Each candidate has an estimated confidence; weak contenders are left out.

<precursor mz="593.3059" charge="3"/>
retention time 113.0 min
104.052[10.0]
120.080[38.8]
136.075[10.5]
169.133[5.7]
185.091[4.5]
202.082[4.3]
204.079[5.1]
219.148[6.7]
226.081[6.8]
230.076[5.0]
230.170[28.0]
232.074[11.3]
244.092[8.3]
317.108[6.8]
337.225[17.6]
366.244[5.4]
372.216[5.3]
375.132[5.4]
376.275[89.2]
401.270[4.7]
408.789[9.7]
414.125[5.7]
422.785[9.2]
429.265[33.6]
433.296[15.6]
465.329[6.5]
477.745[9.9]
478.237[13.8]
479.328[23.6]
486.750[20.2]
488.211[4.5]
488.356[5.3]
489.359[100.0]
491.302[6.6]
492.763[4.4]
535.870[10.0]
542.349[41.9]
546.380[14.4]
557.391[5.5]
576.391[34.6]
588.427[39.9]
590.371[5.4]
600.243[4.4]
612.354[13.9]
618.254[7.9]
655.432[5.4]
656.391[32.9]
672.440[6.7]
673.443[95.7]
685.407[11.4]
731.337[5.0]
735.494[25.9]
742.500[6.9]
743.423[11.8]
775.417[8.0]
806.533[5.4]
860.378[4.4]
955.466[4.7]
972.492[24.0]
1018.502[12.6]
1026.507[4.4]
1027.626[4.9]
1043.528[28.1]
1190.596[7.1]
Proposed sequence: AC[+57.0215]VDTALENMPSLK[+229.1629]
Est. probability: 0.99
Calculated mass: 1776.8953 Da | Bonds covered: 8 of 13 | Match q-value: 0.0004 | Protein: Fatty acid synthase (FASN, A0ABI7YDG3) | Protein positions: 1381-1394 | Measured neutral mass: 1776.896 Da | Residues whose order the peaks leave open: A1-C2, V3-A6, N9-M10
Assigned peaks:
ion	m/z
immonium M	104.05
a2	204.08
tag ion	230.17
b2	232.07
y4++	337.23
int C[+57.0215]VD	375.13
y1	376.28
y2	489.36
y3	576.39
b6-H2O	600.24
b6	618.25
y4-H2O	655.43
y4	673.44
b7	731.34
b8	860.38

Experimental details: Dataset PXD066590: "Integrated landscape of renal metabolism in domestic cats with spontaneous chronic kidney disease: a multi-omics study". Source organism: Felis catus. Conditions of this sample: material: kidney cortex. Proteolytic enzyme: trypsin. Mass spectrometer: Orbitrap Fusion Lumos.